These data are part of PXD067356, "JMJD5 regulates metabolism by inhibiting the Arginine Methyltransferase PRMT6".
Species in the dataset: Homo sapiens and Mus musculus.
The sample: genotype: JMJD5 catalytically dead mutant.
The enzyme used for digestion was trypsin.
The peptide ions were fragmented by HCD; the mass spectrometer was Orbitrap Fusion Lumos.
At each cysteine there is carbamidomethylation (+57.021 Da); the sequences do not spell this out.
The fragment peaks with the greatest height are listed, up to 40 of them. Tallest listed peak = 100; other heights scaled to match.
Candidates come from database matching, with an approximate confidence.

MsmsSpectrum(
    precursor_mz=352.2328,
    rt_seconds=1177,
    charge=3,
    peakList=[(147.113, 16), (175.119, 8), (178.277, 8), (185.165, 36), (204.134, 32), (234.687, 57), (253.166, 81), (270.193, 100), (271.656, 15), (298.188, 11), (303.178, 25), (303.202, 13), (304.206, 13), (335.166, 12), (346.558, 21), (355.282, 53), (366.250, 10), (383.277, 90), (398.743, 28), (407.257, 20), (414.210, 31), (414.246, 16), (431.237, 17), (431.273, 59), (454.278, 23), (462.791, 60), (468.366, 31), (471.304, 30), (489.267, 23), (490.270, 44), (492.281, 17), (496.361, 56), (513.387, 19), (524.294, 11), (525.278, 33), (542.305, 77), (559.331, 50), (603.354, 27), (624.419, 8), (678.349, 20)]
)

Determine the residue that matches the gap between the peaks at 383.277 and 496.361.
Delta = 113.084; match: leucine or isoleucine (L/I) (residue mass 113.084).

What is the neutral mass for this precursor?
The expression (m/z − 1.00728) × 3 evaluates to 1053.677 Da.

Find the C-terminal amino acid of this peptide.
Lysine, i.e. K.

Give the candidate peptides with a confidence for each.
IRLLQQRK
Probability correct: 99%

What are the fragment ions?
147.11	y1
431.27	y3
559.33	y4
471.30	y7^2+
270.19	b2
383.28	b3
496.36	b4
624.42	b5
414.25	y3-17
542.31	y4-17
271.66	y4-17^2+
462.79	y7-17^2+
253.17	b2-17
366.25	b3-17
355.28	a3
468.37	a4
346.56	parent-17^3+

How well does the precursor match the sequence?
Theoretical m/z 352.2330; mass error -0.5 ppm.